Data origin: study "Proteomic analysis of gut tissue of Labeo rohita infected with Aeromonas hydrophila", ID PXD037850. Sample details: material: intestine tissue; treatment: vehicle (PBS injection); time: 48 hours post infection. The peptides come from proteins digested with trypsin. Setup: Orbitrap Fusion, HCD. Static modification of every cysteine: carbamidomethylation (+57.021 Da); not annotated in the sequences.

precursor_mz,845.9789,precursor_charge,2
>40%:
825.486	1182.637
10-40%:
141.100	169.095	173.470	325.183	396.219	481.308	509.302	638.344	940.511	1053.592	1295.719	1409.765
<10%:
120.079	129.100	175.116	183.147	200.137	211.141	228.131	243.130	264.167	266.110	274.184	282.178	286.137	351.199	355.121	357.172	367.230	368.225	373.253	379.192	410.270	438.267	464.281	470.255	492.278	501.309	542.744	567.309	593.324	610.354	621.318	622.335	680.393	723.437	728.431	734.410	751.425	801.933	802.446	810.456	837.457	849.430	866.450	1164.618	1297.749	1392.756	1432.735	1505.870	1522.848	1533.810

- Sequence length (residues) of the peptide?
  Peptide length = 15 residues.

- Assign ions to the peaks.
  175.116 (y1 +R); 274.184 (y2 +V); 373.253 (y3 +V); 501.309 (y4 +Q); 728.431 (y6 +NI); 825.486 (y7 +P); 940.511 (y8 +D); 1053.592 (y9 +I); 1182.637 (y10 +E); 1295.719 (y11 +L); 1409.765 (y12 +N); 1522.848 (y13 +L); 810.456 (y14(2+) +P); 169.095 (b2 +AP); 282.178 (b3 +L); 396.219 (b4 +N); 509.302 (b5 +L); 638.344 (b6 +E); 751.425 (b7 +I); 866.450 (b8 +D); 1164.618 (y10-18); 801.933 (y14-17(2+)); 264.167 (b3-18); 379.192 (b4-17); 492.278 (b5-17); 621.318 (b6-17); 734.410 (b7-17); 849.430 (b8-17); 141.100 (a2); 368.225 (a4); 481.308 (a5); 723.437 (a7); 837.457 (parent-17(2+)); 183.147 (internal-PL-28); 200.137 (internal-LN-28); 211.141 (internal-PL); 228.131 (internal-LN); 243.130 (internal-LE); 325.183 (internal-PLN); 357.172 (internal-NLE); 438.267 (internal-PLNL); 470.255 (internal-LNLE); 567.309 (internal-PLNLE); 680.393 (internal-PLNLEI)

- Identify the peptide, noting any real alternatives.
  {"APLNLEIDPNIQVVR": "almost certain"}

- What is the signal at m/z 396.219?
  The peak at m/z 396.219 comes from b4, that is, the first 4 residues (APLN), charge 1+.

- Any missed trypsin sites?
  No missed sites.

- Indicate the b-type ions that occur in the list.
  b2, b3, b4, b5, b6, b7 and b8.

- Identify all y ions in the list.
  y1, y2, y3, y4, y6, y7, y8, y9, y10, y11, y12, y13 and y14.